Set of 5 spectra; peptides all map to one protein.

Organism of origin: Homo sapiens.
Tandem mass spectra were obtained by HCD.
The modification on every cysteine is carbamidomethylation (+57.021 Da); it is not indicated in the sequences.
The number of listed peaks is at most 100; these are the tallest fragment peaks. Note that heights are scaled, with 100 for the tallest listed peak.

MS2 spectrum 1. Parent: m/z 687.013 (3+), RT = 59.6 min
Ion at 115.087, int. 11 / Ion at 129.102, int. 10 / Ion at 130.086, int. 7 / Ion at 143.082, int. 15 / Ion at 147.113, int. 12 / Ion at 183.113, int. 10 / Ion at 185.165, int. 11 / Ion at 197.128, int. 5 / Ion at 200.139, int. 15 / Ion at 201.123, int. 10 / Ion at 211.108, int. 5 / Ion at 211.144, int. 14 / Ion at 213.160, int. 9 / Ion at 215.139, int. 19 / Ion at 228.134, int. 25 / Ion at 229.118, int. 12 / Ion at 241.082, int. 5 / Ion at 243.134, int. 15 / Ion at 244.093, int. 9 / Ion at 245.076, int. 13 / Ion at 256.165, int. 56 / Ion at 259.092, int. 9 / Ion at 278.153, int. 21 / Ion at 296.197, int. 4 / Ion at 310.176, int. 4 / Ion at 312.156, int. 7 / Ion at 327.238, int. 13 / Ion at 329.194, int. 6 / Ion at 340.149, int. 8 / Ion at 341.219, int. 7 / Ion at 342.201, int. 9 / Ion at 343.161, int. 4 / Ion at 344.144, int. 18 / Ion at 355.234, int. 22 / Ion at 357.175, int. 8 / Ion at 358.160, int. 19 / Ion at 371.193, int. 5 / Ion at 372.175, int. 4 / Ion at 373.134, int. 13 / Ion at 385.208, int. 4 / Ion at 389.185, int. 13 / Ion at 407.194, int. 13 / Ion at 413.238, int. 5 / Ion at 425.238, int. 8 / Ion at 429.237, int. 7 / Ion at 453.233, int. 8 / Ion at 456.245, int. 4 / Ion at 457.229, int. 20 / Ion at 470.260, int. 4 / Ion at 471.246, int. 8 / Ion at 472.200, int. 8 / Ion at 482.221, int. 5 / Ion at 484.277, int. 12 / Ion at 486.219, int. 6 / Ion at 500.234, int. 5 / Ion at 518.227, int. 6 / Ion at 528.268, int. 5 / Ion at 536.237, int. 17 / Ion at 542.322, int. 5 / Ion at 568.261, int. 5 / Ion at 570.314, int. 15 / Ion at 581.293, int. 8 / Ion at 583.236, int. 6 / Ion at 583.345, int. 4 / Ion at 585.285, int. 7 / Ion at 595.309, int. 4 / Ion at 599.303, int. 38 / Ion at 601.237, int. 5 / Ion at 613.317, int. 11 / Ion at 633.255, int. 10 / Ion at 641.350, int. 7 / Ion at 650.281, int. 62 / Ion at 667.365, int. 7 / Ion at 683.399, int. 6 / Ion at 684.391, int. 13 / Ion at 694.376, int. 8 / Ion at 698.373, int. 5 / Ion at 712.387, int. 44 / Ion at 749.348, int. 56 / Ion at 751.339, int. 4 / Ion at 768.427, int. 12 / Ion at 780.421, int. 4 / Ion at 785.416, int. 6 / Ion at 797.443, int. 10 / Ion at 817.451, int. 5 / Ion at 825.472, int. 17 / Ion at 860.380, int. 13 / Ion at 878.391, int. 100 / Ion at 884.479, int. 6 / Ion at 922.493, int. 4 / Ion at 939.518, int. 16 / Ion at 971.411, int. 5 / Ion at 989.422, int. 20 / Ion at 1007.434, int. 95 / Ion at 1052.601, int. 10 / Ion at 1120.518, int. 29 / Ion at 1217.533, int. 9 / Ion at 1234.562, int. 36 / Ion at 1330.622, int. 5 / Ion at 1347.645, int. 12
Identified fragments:
- y1+ +K, 147.113
- y2+ +M, 278.153
- y3+ +E, 407.194
- y4+ +E, 536.237
- y5+ +N, 650.281
- y6+ +V, 749.348
- y7+ +E, 878.391
- y8+ +E, 1007.434
- y9+ +L, 1120.518
- y10+ +N, 1234.562
- y11+ +I, 1347.645
- b2+ +AA, 143.082
- b3+ +L, 256.165
- b4+ +V, 355.234
- b5+ +E, 484.277
- b6+ +D, 599.303
- b7+ +I, 712.387
- b8+ +I, 825.472
- b9+ +N, 939.518
- b10+ +L, 1052.601
- y1-H2O+, 129.102
- y1-NH3+, 130.086
- y3-H2O+, 389.185
- y4-H2O+, 518.227
- y5-NH3+, 633.255
- y7-H2O+, 860.380
- y8-H2O+, 989.422
- y10-NH3+, 1217.533
- y11-NH3+, 1330.622
- b6-H2O+, 581.293
- b7-H2O+, 694.376
- b9-NH3+, 922.493
- a2+, 115.087
- a4+, 327.238
- a7+, 684.391
- internal-LV-CO, 185.165
- internal-IN-CO, 200.139
- internal-VE-CO, 201.123
- internal-VE-H2O, 211.108
- internal-LV, 213.160
- internal-LE-CO, 215.139
- internal-IN, 228.134
- internal-VE, 229.118
- internal-EE-H2O, 241.082
- internal-LE, 243.134
- internal-NE, 244.093
- internal-ED, 245.076
- internal-EE, 259.092
- internal-EDI-H2O, 340.149
- internal-IIN, 341.219
- internal-LVE, 342.201
- internal-EVN, 343.161
- internal-VED, 344.144
- internal-NLE, 357.175
- internal-EDI, 358.160
- internal-LEE, 372.175
- internal-NEE, 373.134
- internal-ALVE, 413.238
- internal-DIIN, 456.245
- internal-LVED, 457.229
- internal-INLE, 470.260
- internal-EDII, 471.246
- internal-EEVN, 472.200
- internal-NLEE, 486.219
Best candidate: AALVEDIINLEEVNEEMK, confident, 99%

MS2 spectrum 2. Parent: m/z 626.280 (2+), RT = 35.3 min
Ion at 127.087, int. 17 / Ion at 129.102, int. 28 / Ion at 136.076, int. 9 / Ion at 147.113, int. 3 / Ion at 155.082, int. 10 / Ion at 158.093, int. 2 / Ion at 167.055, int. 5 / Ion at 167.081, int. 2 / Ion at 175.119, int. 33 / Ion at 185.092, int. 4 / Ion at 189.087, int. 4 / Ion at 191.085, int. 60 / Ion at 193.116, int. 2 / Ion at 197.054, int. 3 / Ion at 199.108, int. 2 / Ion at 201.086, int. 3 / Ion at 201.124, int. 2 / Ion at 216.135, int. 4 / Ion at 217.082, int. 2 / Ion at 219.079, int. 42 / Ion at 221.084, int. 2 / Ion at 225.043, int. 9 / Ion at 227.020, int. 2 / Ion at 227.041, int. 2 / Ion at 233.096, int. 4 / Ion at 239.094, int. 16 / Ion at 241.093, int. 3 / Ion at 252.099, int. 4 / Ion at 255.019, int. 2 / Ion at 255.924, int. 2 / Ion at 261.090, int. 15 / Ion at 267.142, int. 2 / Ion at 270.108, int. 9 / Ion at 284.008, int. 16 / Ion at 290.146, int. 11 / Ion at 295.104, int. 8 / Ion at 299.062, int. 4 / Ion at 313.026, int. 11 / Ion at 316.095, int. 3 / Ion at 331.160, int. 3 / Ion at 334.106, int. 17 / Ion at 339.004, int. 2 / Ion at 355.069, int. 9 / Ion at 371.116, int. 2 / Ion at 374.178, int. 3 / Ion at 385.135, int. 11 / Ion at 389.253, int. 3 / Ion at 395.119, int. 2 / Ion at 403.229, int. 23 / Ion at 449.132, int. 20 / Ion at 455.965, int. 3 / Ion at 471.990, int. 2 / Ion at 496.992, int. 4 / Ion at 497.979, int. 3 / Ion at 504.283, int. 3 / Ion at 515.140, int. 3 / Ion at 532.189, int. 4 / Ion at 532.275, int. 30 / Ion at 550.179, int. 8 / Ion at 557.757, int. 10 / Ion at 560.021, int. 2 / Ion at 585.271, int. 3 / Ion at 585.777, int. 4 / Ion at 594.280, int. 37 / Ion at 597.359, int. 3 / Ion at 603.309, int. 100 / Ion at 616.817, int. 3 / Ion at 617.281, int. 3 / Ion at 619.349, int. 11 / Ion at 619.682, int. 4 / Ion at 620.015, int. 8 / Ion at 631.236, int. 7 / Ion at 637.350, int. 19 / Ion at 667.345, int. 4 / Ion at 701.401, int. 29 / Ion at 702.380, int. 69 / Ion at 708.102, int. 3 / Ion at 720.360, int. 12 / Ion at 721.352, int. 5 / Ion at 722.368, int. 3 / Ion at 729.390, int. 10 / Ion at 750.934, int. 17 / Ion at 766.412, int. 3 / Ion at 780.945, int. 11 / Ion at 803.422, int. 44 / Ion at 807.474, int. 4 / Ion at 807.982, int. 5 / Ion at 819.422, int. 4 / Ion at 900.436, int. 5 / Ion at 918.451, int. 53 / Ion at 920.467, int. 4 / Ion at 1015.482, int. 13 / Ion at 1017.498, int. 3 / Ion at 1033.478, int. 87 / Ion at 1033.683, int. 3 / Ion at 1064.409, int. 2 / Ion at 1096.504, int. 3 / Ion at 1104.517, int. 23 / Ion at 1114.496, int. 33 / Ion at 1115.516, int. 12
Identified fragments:
- y1+ +R, 175.119
- y2+ +D, 290.146
- y3+ +L, 403.229
- y4+ +E, 532.275
- y5+ +A, 603.309
- y6+ +V, 702.380
- y7+ +T, 803.422
- y8+ +D, 918.451
- y9+ +D, 1033.478
- y10+ +A, 1104.517
- b2+ +M[Oxidation]A, 219.079
- b3+ +D, 334.106
- b4+ +D, 449.132
- b5+ +T, 550.179
- y1-NH3+, 158.093
- y8-H2O+, 900.436
- b2-CH4SO+, 155.082
- b3-CH4SO+, 270.108
- b3-H2O+, 316.095
- b4-CH4SO+, 385.135
- b6-H2O+, 631.236
- a2+, 191.085
- precursor-CH4SO++, 594.280
- internal-DT-CO, 189.087
- internal-AE, 201.086
- internal-TV, 201.124
- internal-DT, 217.082
Best candidate: M[Oxidation]ADDTVAELDR, confident, 99%

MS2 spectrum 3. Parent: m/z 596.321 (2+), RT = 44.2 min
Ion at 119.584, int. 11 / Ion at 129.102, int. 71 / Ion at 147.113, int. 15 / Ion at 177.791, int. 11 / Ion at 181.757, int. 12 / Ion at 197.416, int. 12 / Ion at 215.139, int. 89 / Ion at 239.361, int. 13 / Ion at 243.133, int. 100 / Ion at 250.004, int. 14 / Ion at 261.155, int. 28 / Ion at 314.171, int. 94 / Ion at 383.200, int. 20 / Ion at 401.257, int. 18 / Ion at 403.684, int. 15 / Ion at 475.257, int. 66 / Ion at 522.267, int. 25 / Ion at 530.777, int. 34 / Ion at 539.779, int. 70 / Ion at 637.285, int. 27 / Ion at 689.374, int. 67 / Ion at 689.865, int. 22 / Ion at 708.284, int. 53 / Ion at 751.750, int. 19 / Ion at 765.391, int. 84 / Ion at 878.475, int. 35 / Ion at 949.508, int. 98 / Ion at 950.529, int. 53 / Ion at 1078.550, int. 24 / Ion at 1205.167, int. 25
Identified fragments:
- y1+ +K, 147.113
- y2+ +N, 261.155
- y4+ +NF, 522.267
- y5+ +D, 637.285
- y6+ +K, 765.391
- y6++, 383.200
- y7+ +L, 878.475
- y8+ +A, 949.508
- y8++, 475.257
- y9+ +E, 1078.550
- y9++, 539.779
- b2+ +IE, 243.133
- b3+ +A, 314.171
- y1-H2O+, 129.102
- y9-H2O++, 530.777
- a2+, 215.139
Best candidate: IEALKDNFNK, confident, 99%

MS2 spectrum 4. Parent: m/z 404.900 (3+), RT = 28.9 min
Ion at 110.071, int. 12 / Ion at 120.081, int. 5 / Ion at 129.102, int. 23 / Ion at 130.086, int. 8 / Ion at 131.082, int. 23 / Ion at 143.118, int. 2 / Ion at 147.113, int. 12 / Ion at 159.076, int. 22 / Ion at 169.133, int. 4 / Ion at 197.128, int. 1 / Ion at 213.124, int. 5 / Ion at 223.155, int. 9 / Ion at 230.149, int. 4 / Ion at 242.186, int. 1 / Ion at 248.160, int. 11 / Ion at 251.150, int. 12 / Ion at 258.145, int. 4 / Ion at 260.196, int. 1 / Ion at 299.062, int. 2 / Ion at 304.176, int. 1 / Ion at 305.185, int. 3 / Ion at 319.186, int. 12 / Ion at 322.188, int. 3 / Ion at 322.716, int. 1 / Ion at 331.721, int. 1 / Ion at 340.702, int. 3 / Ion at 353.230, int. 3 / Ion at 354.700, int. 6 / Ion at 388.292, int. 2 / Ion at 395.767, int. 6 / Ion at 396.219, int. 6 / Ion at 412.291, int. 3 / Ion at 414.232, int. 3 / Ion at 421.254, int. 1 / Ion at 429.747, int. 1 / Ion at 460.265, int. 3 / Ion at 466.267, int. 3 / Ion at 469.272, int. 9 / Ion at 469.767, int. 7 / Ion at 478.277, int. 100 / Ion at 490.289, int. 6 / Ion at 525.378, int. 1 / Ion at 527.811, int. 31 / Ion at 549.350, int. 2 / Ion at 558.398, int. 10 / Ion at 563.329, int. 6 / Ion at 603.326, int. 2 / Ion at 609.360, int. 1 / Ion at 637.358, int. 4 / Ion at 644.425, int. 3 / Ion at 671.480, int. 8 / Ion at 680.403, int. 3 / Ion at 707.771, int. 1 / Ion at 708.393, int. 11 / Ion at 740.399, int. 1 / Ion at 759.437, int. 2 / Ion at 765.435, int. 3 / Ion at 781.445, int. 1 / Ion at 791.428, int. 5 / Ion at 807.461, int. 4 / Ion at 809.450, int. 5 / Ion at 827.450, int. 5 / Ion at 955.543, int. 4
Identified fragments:
- y1+ +K, 147.113
- y2+ +T, 248.160
- y4+ +FA, 466.267
- y5+ +H, 603.326
- y7++ +VR, 429.747
- y8+ +P, 955.543
- y8++, 478.277
- y8+++, 319.186
- y9++ +V, 527.811
- y10++ +A, 563.329
- b2+ +SA, 159.076
- b3+ +V, 258.145
- y1-H2O+, 129.102
- y1-NH3+, 130.086
- y8-H2O++, 469.272
- y8-NH3++, 469.767
- a2+, 131.082
- a3+, 230.149
- internal-VP-CO, 169.133
- internal-VP, 197.128
- internal-PVR, 353.230
- internal-PVRH, 490.289
- internal-PVRHF, 637.358
- internal-PVRHFA, 708.393
- immonium H, 110.071
- immonium F, 120.081
Best candidate: SAVPVRHFATK, confident, 99%

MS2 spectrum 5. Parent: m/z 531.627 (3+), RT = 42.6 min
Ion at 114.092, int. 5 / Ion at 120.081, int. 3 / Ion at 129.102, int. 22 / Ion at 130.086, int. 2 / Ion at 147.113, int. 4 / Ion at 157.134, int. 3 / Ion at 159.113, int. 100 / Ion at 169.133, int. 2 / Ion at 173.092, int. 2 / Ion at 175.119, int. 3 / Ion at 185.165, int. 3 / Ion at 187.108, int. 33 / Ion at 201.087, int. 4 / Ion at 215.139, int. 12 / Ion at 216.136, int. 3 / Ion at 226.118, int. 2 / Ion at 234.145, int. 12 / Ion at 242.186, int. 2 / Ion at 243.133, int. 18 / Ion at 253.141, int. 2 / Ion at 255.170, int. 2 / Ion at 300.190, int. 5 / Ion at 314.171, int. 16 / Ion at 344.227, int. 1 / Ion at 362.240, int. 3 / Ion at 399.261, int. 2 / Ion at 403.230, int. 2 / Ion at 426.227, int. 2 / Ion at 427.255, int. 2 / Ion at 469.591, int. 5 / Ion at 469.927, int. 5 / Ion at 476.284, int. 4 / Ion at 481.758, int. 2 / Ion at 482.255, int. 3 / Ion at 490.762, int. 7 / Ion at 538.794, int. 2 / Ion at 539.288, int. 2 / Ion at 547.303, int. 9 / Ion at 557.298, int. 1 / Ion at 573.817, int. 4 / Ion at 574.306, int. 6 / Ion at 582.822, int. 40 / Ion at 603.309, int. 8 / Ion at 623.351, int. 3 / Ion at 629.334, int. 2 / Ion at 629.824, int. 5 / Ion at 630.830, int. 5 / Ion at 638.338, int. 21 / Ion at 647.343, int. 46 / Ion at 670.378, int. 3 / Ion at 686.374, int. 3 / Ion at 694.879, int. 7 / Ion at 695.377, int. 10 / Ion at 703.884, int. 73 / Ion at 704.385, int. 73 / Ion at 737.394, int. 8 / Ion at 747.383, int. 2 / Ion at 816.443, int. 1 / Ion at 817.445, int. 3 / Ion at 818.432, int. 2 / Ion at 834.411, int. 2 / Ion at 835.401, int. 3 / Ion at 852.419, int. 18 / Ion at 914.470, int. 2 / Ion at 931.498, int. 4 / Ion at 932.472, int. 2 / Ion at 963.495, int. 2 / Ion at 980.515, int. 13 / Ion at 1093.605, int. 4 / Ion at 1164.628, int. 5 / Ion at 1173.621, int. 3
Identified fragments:
- y4+, 476.284
- y5+ +F, 623.351
- y6+ +N, 737.394
- y7+ +D, 852.419
- y8+ +K, 980.515
- y8++, 490.762
- y9+ +L, 1093.605
- y9++, 547.303
- y10+ +A, 1164.628
- y10++, 582.822
- y11++ +E, 647.343
- y12++ +I, 703.884
- y12+++, 469.591
- b2+ +SV, 187.108
- b3+ +I, 300.190
- y1-H2O+, 114.092
- y2-H2O+, 215.139
- y3-NH3+, 344.227
- y7-H2O+, 834.411
- y7-NH3+, 835.401
- y8-NH3+, 963.495
- y8-H2O++, 481.758
- y9-NH3++, 538.794
- y10-H2O++, 573.817
- y10-NH3++, 574.306
- y11-H2O++, 638.338
- y12-H2O++, 694.879
- y12-NH3++, 695.377
- b5-H2O+, 482.255
- a2+, 159.113
- internal-EA, 201.087
- immonium F, 120.081
- y12+++ isotope, 469.927
- y12++ isotope, 704.385
Best candidate: SVIEALKDNFN[Deamidated]KTL, probable, 90%

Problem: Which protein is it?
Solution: Ribosome-recycling factor, mitochondrial (MRRF, Q96E11).

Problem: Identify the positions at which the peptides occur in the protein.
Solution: SAVPVRHFATK (48-58), AALVEDIINLEEVNEEMK (76-93), SVIEALKDNFNKTL (94-107), IEALKDNFNK (96-105), MADDTVAELDR (241-251).

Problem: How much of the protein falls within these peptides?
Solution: Coverage = 54/262 residues = 21%.